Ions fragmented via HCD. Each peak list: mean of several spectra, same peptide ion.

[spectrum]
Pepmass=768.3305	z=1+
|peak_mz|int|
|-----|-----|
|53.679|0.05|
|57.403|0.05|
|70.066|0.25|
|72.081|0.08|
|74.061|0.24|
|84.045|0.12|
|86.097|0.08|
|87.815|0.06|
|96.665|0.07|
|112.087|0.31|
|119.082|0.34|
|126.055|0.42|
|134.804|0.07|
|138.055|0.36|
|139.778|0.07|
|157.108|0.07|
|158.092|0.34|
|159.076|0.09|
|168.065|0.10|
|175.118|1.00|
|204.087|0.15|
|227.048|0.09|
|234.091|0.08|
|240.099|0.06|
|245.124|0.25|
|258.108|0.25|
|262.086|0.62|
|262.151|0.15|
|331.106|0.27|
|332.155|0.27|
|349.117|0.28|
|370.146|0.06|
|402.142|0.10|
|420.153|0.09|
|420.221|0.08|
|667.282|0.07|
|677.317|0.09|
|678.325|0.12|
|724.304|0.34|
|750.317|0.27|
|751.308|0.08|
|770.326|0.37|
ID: TC(cam)SASSR (prob. 99%)
PTMs: carbamidomethylation on C2 | Bonds covered: 6 of 6 | Order not fixed by the main ion series: none
Ions assigned: {"a_1": 74.061, "imm R-NH3": 112.087, "y_1-H2O": 157.108, "y_1": 175.118, "a_2": 234.091, "b_2": 262.086, "y_2": 262.151, "b_3": 349.117, "b_4-H2O": 402.142, "b_4": 420.153, "y_4": 420.221, "y_6": 667.282, "precursor-H2O": 750.317, "precursor-NH3": 751.308}